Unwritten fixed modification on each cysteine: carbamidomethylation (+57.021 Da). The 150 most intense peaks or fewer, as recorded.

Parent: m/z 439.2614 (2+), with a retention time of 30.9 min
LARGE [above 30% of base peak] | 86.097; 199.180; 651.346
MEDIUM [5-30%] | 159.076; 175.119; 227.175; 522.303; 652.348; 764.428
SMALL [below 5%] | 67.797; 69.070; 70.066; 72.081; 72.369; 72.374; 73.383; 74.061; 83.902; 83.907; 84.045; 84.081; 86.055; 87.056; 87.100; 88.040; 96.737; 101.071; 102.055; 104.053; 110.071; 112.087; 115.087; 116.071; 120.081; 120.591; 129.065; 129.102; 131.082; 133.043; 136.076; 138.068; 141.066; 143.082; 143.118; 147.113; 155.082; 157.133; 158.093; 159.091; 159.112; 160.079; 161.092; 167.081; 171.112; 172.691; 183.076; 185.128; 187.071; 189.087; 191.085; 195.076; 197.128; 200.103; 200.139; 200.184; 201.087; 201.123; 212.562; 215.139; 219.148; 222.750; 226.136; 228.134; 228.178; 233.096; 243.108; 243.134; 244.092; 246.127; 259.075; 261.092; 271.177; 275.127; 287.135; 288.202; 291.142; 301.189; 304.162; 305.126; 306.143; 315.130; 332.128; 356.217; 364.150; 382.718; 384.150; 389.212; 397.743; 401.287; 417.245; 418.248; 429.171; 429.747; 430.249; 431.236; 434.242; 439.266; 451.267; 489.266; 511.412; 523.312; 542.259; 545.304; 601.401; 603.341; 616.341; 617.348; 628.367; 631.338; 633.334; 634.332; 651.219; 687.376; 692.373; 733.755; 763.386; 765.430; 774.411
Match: IIEAYLR
Confidence: confident
Precursor error: +1.5 ppm
Intensity explained: 72%
Bonds covered: 6 of 6
Protein: Cytoplasmic aconitate hydratase (PSYICH_LOCUS13773, A0A9P0DBD9)
Residues: 337-343
Species: Psylliodes chrysocephalus
Neutral mass: 876.508 Da
Stretches of unproven order: none
Fragment matches:
| m/z | ion |
|---|---|
| 175.12 | y1+ |
| 288.20 | y2+ |
| 451.27 | y3+ |
| 522.30 | y4+ |
| 651.35 | y5+ |
| 764.43 | y6+ |
| 382.72 | y6++ |
| 227.18 | b2+ |
| 356.22 | b3+ |
| 158.09 | y1-NH3+ |
| 271.18 | y2-NH3+ |
| 434.24 | y3-NH3+ |
| 633.33 | y5-H2O+ |
| 199.18 | a2+ |
| 183.08 | internal EA-H2O |
| 201.09 | internal EA |
| 215.14 | internal IE-CO |
| 243.13 | internal IE |
| 364.15 | internal EAY |
| 84.05 | immonium E-H2O |
| 86.10 | immonium L/I |
| 102.06 | immonium E |
| 112.09 | immonium R-NH3 |
| 136.08 | immonium Y |
| 87.10 | immonium L/I isotope |
| 200.18 | a2+ isotope |
| 228.18 | b2+ isotope |
| 634.33 | y5-H2O+ isotope |
| 652.35 | y5+ isotope |
| 765.43 | y6+ isotope |

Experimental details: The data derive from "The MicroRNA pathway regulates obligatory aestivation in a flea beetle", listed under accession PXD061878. organism=Psylliodes chrysocephalus. Conditions of this sample: material: whole body, adult females (pool of 4). Proteins were subjected to digestion with trypsin. Setup: Q Exactive, HCD.